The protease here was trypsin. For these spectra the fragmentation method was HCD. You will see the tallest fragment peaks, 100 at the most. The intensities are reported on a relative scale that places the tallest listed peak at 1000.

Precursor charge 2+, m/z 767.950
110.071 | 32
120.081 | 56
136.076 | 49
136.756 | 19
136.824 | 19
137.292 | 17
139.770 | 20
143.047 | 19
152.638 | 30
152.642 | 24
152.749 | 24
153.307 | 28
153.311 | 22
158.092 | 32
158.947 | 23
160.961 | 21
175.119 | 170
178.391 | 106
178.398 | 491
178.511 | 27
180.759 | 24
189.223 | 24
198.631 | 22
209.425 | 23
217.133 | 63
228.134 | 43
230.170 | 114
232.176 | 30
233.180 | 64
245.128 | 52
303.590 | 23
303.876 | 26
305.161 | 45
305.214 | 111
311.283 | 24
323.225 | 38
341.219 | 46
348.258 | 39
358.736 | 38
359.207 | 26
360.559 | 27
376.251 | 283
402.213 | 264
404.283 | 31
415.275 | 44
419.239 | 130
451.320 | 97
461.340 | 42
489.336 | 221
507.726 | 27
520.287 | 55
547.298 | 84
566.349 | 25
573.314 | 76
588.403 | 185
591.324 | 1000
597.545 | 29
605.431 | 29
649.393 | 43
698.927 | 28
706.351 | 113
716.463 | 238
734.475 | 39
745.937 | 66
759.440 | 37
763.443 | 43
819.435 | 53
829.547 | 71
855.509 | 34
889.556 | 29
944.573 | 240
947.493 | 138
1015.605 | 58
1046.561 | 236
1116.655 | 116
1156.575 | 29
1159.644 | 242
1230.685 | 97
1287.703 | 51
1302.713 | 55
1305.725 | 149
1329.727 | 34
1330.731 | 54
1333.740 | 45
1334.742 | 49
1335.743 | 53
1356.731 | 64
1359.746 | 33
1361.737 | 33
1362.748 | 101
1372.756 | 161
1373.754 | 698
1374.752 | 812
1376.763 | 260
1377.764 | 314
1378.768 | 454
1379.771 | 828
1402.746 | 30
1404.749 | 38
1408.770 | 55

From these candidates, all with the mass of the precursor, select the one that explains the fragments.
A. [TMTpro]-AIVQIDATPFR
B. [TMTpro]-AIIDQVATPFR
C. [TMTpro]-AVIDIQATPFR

The answer is A.

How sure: almost certain
Fragment assignments: [(175.12, "y1+"), (419.24, "y3+"), (520.29, "y4+"), (591.32, "y5+"), (706.35, "y6+"), (819.44, "y7+"), (947.49, "y8+"), (1046.56, "y9+"), (1159.64, "y10+"), (376.25, "b1+"), (489.34, "b2+"), (588.40, "b3+"), (716.46, "b4+"), (829.55, "b5+"), (944.57, "b6+"), (1015.61, "b7+"), (1116.66, "b8+"), (158.09, "y1-NH3+"), (305.16, "y2-NH3+"), (402.21, "y3-NH3+"), (573.31, "y5-H2O+"), (348.26, "a1+"), (461.34, "a2+"), (759.44, "prec-NH3++"), (341.22, "IVQ internal"), (120.08, "F immonium"), (305.21, "cleaved tag")]